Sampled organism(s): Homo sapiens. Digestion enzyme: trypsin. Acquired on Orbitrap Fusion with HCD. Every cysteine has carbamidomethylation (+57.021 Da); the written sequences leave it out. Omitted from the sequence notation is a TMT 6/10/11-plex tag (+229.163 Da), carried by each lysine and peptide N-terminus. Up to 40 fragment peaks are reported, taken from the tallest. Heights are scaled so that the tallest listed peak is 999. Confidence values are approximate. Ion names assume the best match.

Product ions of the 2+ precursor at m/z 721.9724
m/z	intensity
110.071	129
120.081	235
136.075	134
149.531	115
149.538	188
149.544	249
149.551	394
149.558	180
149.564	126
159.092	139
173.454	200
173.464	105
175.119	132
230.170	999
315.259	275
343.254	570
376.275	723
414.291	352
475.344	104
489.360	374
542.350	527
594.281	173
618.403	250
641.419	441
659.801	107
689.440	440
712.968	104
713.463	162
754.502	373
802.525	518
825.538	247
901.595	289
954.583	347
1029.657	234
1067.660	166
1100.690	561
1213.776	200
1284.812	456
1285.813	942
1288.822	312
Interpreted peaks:
y1 +K	376.275
y2 +L	489.360
y3 +E	618.403
y4 +A	689.440
y5 +L	802.525
y7 +AR	1029.657
y8 +A	1100.690
b1 +L	343.254
b2 +A	414.291
b4 +AR	641.419
b5 +L	754.502
b6 +A	825.538
b7 +E	954.583
b8 +L	1067.660
y8-NH3++	542.350
a1	315.259
prec-H2O++	712.968
prec-NH3++	713.463
intact tag	230.170
Candidate peptides: {"LAARLAELK": "very low", "LAARLEALK": "very low"}